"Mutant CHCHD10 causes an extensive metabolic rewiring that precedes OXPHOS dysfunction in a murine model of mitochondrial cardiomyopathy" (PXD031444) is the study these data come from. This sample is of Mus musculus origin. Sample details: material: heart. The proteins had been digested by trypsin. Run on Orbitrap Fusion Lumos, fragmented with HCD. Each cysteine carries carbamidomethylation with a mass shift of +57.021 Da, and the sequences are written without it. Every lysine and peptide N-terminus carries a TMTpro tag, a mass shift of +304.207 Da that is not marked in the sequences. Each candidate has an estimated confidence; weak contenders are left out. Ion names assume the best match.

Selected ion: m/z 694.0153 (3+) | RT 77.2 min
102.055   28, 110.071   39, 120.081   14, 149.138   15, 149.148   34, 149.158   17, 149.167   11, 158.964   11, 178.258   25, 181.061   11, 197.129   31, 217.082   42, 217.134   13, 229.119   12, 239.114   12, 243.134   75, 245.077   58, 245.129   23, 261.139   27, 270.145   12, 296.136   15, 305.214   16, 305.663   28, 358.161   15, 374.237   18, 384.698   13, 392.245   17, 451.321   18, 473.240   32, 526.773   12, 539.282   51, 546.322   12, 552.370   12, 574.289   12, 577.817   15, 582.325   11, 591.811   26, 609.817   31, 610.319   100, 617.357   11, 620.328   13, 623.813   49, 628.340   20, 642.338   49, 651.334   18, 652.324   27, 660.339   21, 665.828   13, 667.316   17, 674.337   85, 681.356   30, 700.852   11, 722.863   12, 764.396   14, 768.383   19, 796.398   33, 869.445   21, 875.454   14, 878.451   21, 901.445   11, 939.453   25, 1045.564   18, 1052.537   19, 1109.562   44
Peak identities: 102.055 [E immonium], 110.071 [H immonium], 120.081 [F immonium], 217.082 [internal DE-CO], 217.134 [internal PF-CO], 229.119 [internal LD], 239.114 [internal HT], 243.134 [y2-H2O], 245.077 [internal DE], 245.129 [internal PF], 296.136 [internal GHT], 305.214 [intact tag], 358.161 [y3-H2O], 392.245 [b1], 473.240 [internal PFLD], 539.282 [b2], 546.322 [b3-CH4SO], 582.325 [a3], 610.319 [b3], 617.357 [b4-CH4SO], 623.813 [b10²⁺], 665.828 [b11-NH3²⁺], 674.337 [b11²⁺], 681.356 [b4], 722.863 [b12²⁺], 768.383 [b5], 796.398 [b13²⁺], 875.454 [b7-CH4SO], 901.445 [b15-H2O²⁺], 939.453 [b7], 1045.564 [b9-CH4SO], 1052.537 [b8], 1109.562 [b9]
Peptide call: SM[+15.9949]AASGNLGHTPFLDEL
Confidence in the match: 0.99
Mass error: -1.3 ppm; Bonds covered: 12 of 16; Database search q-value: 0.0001; From protein: Cytochrome b-c1 complex subunit 2, mitochondrial (Uqcrc2, Q9DB77); Taxon: Mus musculus; Residues whose order the peaks leave open: G6-N7, L14-L17